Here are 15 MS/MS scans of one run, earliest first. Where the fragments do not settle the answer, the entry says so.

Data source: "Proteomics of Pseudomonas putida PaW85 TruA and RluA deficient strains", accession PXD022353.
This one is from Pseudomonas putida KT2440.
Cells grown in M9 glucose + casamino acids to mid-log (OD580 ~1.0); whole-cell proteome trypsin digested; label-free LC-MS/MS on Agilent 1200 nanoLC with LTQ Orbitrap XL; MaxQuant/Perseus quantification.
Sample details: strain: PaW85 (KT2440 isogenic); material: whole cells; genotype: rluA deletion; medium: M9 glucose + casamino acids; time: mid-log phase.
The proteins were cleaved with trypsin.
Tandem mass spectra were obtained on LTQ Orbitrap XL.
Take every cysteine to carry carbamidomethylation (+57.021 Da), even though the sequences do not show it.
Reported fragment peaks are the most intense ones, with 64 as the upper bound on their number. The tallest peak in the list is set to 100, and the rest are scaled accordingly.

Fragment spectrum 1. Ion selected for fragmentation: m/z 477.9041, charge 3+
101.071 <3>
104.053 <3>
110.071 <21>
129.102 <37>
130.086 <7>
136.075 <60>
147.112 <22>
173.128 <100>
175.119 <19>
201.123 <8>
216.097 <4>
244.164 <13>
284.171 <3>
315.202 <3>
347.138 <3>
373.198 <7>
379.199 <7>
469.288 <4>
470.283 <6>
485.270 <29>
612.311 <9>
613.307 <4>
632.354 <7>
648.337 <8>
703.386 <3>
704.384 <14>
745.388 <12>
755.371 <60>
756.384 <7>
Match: LNTNENPYGPSPK as its M+1 isotope (confidence 0.90)
Matched peaks:
| m/z | ion |
|---|---|
| 147.112 | y1 |
| 244.164 | y2 |
| 485.270 | y5 |
| 648.337 | y6 |
| 745.388 | y7 |
| 373.198 | y7++ |
| 129.102 | y1-H2O |
| 130.086 | y1-NH3 |
| 136.075 | imm. Y |

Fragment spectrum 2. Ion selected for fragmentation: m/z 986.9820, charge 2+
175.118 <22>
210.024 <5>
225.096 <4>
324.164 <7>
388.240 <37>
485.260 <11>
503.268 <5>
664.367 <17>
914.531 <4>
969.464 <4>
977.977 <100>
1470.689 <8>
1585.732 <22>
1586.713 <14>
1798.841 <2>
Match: SHVFGWKAEEAVEN[Deamidated]GRR (confidence 0.85)
Matched peaks:
| m/z | ion |
|---|---|
| 175.118 | y1 |
| 388.240 | y3 |
| 503.268 | y4 |
| 225.096 | b2 |
| 324.164 | b3 |
| 1470.689 | b13 |
| 1585.732 | b14 |
| 1798.841 | b16 |
| 485.260 | y4-H2O |
| 977.977 | prec-H2O++ |

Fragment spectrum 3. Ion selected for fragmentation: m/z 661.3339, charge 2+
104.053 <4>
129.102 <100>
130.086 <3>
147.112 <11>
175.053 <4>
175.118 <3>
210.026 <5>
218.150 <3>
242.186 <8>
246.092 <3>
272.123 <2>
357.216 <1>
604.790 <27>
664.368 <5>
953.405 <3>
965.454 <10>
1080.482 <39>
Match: IKN[Deamidated]GEDFGELAK (confidence 0.99)
Matched peaks:
| m/z | ion |
|---|---|
| 147.112 | y1 |
| 218.150 | y2 |
| 664.368 | y6 |
| 965.454 | y9 |
| 1080.482 | y10 |
| 604.790 | y11++ |
| 242.186 | b2 |
| 357.216 | b3 |
| 129.102 | y1-H2O |
| 130.086 | y1-NH3 |

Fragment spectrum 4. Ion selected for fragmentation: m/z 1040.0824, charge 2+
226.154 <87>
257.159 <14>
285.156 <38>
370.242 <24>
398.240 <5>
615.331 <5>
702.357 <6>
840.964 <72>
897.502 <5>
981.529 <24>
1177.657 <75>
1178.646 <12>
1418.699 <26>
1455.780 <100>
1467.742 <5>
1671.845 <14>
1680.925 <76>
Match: GAGVLPKPDLTITISPQASGR as its M+1 isotope (confidence 0.90)
Matched peaks:
| m/z | ion |
|---|---|
| 615.331 | y6 |
| 702.357 | y7 |
| 1455.780 | y14 |
| 1680.925 | y16 |
| 840.964 | y16++ |
| 897.502 | y17++ |
| 285.156 | b4 |
| 398.240 | b5 |
| 257.159 | a4 |
| 370.242 | a5 |
| 226.154 | int(PK) |

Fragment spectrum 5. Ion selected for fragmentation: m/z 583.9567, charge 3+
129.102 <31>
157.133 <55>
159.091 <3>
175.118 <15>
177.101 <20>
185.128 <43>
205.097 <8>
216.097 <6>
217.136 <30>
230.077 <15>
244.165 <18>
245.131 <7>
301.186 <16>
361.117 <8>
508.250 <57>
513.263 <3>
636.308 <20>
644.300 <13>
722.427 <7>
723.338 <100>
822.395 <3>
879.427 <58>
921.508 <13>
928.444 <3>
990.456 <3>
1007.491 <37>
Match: ALVN[Deamidated]NMVQGVSQGFER (confidence 0.50) or ALVNN[Deamidated]MVQGVSQGFER (confidence 0.45)
These differ only in where the modification sits.
Matched peaks for the first candidate:
| m/z | ion |
|---|---|
| 175.118 | y1 |
| 508.250 | y4 |
| 636.308 | y5 |
| 723.338 | y6 |
| 822.395 | y7 |
| 879.427 | y8 |
| 1007.491 | y9 |
| 185.128 | b2 |
| 513.263 | b5 |
| 644.300 | b6 |
| 928.444 | b9 |
| 990.456 | y9-NH3 |
| 157.133 | a2 |
| 177.101 | int(GF-CO) |
| 205.097 | int(GF) |
| 216.097 | int(SQ) |
| 230.077 | int(N[Deamidated]N) |
| 361.117 | int(N[Deamidated]NM) |

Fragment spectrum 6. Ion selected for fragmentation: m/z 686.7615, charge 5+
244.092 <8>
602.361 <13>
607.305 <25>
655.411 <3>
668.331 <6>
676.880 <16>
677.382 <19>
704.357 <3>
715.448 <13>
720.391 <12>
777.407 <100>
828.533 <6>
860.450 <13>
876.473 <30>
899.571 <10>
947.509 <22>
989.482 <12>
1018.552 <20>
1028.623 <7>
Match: LVLTSANGQDIKLDN[Deamidated]GSGVTGQGALAAVGLNSGTTK as its M+1 isotope (confidence 0.30) or LVLTSAN[Deamidated]GQDIKLDNGSGVTGQGALAAVGLNSGTTK as its M+1 isotope (confidence 0.25)
Matched peaks for the first candidate:
| m/z | ion |
|---|---|
| 607.305 | y6 |
| 720.391 | y7 |
| 777.407 | y8 |
| 876.473 | y9 |
| 947.509 | y10 |
| 1018.552 | y11 |
| 677.382 | b13++ |
| 244.092 | int(QD) |

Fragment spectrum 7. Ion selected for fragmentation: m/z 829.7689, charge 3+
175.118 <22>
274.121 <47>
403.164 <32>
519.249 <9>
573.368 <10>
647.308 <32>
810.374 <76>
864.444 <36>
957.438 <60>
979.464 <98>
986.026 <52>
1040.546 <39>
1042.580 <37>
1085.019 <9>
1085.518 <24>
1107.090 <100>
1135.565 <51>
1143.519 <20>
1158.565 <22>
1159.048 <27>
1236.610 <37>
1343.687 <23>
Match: LCELSARPLPITGVDCMLTIAR as its M+1 isotope (confidence 0.90)
Matched peaks:
| m/z | ion |
|---|---|
| 175.118 | y1 |
| 573.368 | y5 |
| 864.444 | y7 |
| 979.464 | y8 |
| 1135.565 | y10 |
| 1236.610 | y11 |
| 986.026 | y18++ |
| 1042.580 | y19++ |
| 1107.090 | y20++ |
| 274.121 | b2 |
| 403.164 | b3 |
| 1040.546 | b9 |

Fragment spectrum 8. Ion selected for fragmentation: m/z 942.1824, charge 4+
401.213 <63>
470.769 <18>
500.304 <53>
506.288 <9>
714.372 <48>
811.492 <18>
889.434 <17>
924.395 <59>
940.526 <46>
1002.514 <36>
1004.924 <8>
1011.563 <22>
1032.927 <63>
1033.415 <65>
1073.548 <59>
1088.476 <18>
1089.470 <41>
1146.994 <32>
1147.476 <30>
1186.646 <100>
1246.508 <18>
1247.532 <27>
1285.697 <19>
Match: RVLMPTLEATCSLDLGCPVEEFSAFCDQHPER as its M+1 isotope (confidence 0.90)
Matched peaks:
| m/z | ion |
|---|---|
| 401.213 | y3 |
| 1088.476 | y8 |
| 1246.508 | y10 |
| 924.395 | y15++ |
| 1032.927 | y17++ |
| 1089.470 | y18++ |
| 1146.994 | y19++ |
| 500.304 | b4 |
| 811.492 | b7 |
| 940.526 | b8 |
| 470.769 | b8++ |
| 1011.563 | b9 |
| 506.288 | b9++ |

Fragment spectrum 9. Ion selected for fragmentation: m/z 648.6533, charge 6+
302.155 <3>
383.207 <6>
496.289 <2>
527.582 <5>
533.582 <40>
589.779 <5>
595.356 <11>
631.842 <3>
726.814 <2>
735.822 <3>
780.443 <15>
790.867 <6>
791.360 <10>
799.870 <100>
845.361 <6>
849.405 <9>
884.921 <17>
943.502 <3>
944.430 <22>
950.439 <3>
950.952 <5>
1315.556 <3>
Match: LPVWVANYVLMHYGDGAVMAVPAHDERDFEFAHK as its M+2 isotope (confidence 0.90)
Matched peaks:
| m/z | ion |
|---|---|
| 589.779 | y9++ |
| 799.870 | y13++ |
| 533.582 | y13+++ |
| 849.405 | y14++ |
| 884.921 | y15++ |
| 950.439 | y16++ |
| 496.289 | b4 |
| 595.356 | b5 |
| 780.443 | b7 |
| 943.502 | b8 |
| 790.867 | y13-H2O++ |
| 791.360 | y13-NH3++ |
| 302.155 | int(AVM) |
| 383.207 | int(PVW) |

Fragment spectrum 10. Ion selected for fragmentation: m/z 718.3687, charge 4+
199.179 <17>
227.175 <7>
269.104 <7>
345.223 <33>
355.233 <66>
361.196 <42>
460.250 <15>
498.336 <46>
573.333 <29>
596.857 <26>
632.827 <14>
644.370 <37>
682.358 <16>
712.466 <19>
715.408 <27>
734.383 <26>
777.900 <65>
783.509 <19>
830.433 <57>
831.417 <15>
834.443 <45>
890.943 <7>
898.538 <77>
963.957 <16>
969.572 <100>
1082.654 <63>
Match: MHMELGGKAPVLVFDDADIDAAIDGIR as its M+1 isotope (confidence 0.90)
Matched peaks:
| m/z | ion |
|---|---|
| 345.223 | y3 |
| 460.250 | y4 |
| 573.333 | y5 |
| 644.370 | y6 |
| 715.408 | y7 |
| 830.433 | y8 |
| 269.104 | b2 |
| 632.827 | b12++ |
| 682.358 | b13++ |
| 963.957 | b18++ |

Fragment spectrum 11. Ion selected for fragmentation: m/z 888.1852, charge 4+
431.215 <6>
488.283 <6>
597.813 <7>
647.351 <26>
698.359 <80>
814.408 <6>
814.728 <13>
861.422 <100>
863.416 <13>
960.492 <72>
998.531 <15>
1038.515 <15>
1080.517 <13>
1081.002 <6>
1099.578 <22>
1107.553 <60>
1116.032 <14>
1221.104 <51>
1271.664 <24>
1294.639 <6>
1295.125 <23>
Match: HYLGLNYVFPIASDQSLTLDFNGYKSDIDDK as its M+1 isotope (confidence 0.60)
Matched peaks:
| m/z | ion |
|---|---|
| 1081.002 | y19++ |
| 814.728 | y22+++ |
| 1295.125 | y23++ |
| 698.359 | b6 |
| 861.422 | b7 |
| 431.215 | b7++ |
| 960.492 | b8 |
| 1107.553 | b9 |
| 863.416 | y15-H2O++ |

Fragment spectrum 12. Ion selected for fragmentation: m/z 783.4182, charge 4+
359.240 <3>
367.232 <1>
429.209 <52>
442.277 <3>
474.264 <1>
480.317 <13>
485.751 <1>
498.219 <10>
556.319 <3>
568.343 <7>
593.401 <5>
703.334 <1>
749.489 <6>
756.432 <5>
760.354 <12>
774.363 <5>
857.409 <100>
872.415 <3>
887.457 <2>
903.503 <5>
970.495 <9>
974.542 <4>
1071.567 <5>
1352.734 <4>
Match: QVIAGVPCYPLLSDKAEWQAFSLNPGLR as its M+1 isotope (confidence 0.90)
Matched peaks:
| m/z | ion |
|---|---|
| 442.277 | y4 |
| 556.319 | y5 |
| 756.432 | y7 |
| 903.503 | y8 |
| 974.542 | y9 |
| 1071.567 | y19++ |
| 568.343 | b6 |

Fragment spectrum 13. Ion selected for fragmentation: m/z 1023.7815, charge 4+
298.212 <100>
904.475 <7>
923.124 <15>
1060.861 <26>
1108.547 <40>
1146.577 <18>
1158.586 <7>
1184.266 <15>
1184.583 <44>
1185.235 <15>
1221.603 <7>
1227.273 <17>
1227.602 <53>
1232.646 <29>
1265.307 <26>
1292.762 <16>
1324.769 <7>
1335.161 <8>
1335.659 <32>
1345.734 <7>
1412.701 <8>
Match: ALLLENGSIIKDGPPEQVMDYYNALIAEKENSTVQVK as its M+2 isotope (confidence 0.80) or ALLLEN[Deamidated]GSIIKDGPPEQVMDYYNALIAEKENSTVQVK as its M+1 isotope (confidence 0.10)
A deamidated peptide is hard to tell from a heavier isotope of the unmodified one.
Matched peaks for the first candidate:
| m/z | ion |
|---|---|
| 904.475 | y8 |
| 1232.646 | y11 |
| 1345.734 | y12 |
| 1108.547 | y19++ |
| 1335.161 | y23++ |
| 1184.266 | y32+++ |
| 1227.273 | y33+++ |
| 298.212 | b3 |
| 1227.602 | y33+++ isotope |
| 1335.659 | y23++ isotope |

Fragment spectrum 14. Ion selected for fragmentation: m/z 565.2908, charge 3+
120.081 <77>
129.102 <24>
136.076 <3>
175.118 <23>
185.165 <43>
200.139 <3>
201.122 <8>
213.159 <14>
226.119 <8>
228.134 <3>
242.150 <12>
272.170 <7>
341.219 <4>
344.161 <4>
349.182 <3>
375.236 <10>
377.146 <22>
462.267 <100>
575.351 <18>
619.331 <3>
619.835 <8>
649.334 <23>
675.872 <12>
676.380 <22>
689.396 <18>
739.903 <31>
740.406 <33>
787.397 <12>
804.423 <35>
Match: FNDLQSALDNLSSRL as its M+1 isotope (confidence 0.90)
Matched peaks:
| m/z | ion |
|---|---|
| 375.236 | y3 |
| 462.267 | y4 |
| 575.351 | y5 |
| 689.396 | y6 |
| 804.423 | y7 |
| 377.146 | b3 |
| 787.397 | y7-NH3 |
| 200.139 | int(NL-CO) |
| 201.122 | int(LS) |
| 228.134 | int(NL) |
| 242.150 | int(LQ) |
| 120.081 | imm. F |

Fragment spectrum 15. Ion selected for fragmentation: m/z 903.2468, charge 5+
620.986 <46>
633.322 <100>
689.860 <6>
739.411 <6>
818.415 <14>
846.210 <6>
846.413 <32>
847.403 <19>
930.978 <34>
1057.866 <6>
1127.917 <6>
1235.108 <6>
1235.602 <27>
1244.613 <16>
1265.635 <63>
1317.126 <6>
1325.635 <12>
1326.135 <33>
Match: SLGELLFCDQ[Deamidated]AFIRHPLEVCTYPQAWLPSEAAHAALWGR as its M+1 isotope (confidence 0.30) or SLGELLFCDQAFIRHPLEVCTYPQAWLPSEAAHAALWGR as its M+2 isotope (confidence 0.30)
A deamidated peptide is hard to tell from a heavier isotope of the unmodified one.
Matched peaks for the first candidate:
| m/z | ion |
|---|---|
| 1265.635 | y12 |
| 633.322 | y12++ |
| 689.860 | y13++ |
| 818.415 | y15++ |
| 930.978 | y17++ |
| 620.986 | y17+++ |
| 1244.613 | b21++ |
| 1326.135 | b22++ |
| 1235.602 | b21-H2O++ |
| 1317.126 | b22-H2O++ |